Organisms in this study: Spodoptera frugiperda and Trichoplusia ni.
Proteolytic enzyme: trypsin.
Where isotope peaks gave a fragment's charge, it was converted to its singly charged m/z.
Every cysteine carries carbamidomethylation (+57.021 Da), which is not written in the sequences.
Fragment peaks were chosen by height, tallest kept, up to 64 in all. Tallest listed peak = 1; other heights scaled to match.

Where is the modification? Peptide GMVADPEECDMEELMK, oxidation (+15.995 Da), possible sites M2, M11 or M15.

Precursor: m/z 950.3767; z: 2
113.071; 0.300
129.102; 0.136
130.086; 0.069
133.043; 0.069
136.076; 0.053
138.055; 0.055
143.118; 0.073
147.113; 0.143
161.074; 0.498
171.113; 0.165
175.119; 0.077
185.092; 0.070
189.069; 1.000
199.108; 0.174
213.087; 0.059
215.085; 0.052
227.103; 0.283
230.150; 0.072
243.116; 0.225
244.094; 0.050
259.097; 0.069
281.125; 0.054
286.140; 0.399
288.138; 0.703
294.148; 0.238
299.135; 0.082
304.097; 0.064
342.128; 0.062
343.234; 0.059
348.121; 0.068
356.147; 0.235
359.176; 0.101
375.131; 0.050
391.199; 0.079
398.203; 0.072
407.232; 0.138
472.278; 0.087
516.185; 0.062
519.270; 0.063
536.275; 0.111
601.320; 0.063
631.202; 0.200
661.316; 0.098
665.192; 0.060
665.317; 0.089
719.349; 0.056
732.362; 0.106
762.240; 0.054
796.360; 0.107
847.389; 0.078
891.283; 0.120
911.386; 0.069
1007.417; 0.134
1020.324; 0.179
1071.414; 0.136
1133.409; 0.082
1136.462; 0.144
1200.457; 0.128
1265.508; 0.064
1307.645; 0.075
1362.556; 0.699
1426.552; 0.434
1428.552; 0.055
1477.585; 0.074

The peptide is GMVADPEECDMEELM(+15.99)K, with the modification on M15. Checked against y2 at 294.148, y3 at 407.232 and y4 at 536.275: M15 fits, no fit for M11. Fits M15, not M2: b2 at 189.069, b3 at 288.138 and y11 at 1426.552.

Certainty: very high, 99%
What each peak is: 129.102 is y1-H2O, 130.086 is y1-NH3, 133.043 is Imm-C(cam), 143.118 is internal-VA-CO, 147.113 is y1, 161.074 is a2, 171.113 is internal-VA, 185.092 is internal-DP-CO, 189.069 is b2, 199.108 is internal-PE-CO, 213.087 is internal-DP, 227.103 is internal-PE, 230.150 is y2-CH4SO, 286.140 is internal-VAD, 288.138 is b3, 294.148 is y2, 342.128 is internal-DPE, 343.234 is y3-CH4SO, 356.147 is internal-PEE, 359.176 is b4, 407.232 is y3, 472.278 is y4-CH4SO, 536.275 is y4, 601.320 is y5-CH4SO, 631.202 is internal-PEECD, 665.317 is y5, 732.362 is y6-CH4SO, 762.240 is internal-PEECDM, 796.360 is y6, 847.389 is y7-CH4SO, 911.386 is y7, 1007.417 is y8-CH4SO, 1071.414 is y8, 1136.462 is y9-CH4SO, 1200.457 is y9, 1265.508 is y10-CH4SO, 1362.556 is y11-CH4SO, 1426.552 is y11, 1477.585 is y12-CH4SO